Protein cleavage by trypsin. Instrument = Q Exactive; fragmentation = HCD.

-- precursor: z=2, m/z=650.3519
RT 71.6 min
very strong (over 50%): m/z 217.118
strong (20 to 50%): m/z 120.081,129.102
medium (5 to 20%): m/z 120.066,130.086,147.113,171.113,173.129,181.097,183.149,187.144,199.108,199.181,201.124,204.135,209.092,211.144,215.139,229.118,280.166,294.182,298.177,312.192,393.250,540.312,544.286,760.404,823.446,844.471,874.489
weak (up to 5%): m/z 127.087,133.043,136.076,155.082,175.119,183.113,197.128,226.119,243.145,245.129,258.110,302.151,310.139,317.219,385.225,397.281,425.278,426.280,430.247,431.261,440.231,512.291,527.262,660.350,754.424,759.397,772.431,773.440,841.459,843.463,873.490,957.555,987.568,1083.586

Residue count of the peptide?
It contains 12 residues.

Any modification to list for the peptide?
No, none.

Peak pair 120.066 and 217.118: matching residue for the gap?
Observed 97.052, residue mass 97.053, matched to proline (P).

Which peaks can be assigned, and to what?
y1 at 120.066 | imm(F) at 120.081 | y2-H2O at 199.108 | y2 at 217.118 | b2-NH3 at 226.119 | b2 at 243.145 | int. PLS-H2O at 280.166 | int. PLS at 298.177 | int. GPF at 302.151 | int. KGPF at 430.247 | b5-NH3 at 527.262 | b5 at 544.286 | b7 at 754.424 | b8-H2O at 823.446 | b8 at 841.459 | b10 at 1083.586

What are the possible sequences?
NKGPFPLSIEPT
Certainty: near certain, 99%
Lower-ranked matches: none close

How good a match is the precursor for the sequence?
Taking 650.3508 as the calculated m/z, the error equals +1.7 ppm.

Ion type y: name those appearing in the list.
y1 and y2.

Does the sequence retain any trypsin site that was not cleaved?
The missed-cleavage count is 1, with no cut after K2.